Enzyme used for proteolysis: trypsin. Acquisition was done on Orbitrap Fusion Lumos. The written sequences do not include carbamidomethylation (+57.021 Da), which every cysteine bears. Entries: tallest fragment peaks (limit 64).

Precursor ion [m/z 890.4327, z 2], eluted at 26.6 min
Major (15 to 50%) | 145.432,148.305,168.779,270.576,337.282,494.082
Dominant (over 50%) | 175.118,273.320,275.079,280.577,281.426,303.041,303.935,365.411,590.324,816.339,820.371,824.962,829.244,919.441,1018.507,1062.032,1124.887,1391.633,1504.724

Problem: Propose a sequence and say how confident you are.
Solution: M[+15.9949]KLNCVVVDDSSIQR (99%)

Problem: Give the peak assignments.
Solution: 175.118 [y1], 590.324 [y5], 820.371 [y7], 919.441 [y8], 1018.507 [y9], 1391.633 [y12], 1504.724 [y13]

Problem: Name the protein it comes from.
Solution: Two component transcriptional regulator, LytTR family (Fjoh_3483, A5FE78), residues 1 to 15.